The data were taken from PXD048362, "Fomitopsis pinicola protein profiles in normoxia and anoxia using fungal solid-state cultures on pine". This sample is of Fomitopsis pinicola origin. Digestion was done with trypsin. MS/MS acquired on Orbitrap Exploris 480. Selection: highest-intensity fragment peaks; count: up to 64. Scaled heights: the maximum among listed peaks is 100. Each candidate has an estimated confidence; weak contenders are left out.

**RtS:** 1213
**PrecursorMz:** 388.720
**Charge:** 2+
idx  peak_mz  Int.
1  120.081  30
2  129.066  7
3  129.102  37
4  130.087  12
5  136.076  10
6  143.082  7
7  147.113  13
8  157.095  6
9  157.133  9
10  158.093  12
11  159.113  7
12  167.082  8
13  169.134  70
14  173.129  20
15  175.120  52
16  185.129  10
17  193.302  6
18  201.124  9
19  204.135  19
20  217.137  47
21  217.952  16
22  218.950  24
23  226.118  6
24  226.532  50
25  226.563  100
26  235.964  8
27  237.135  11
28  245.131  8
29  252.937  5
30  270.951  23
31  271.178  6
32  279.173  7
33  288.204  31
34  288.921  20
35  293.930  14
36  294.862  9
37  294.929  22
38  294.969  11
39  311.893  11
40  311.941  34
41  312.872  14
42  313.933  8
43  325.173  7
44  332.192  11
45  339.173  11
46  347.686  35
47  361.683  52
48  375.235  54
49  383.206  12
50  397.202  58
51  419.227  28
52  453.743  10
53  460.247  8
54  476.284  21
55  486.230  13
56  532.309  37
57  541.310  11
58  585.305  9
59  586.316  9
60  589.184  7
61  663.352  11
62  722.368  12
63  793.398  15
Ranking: {"LMISQGK": "90%"}
Chemical formula: C33H61N9O10S
Theoretical neutral mass: 775.4262 Da
Bond coverage: 6 of 6
Measured neutral mass: 775.425 Da
Assigned peaks: y1 at 147.11, y2 at 204.14, y3 at 332.19, y4 at 419.23, y5 at 532.31, y6 at 663.35, b2 at 245.13, y1-H2O at 129.10, y1-NH3 at 130.09, a2 at 217.14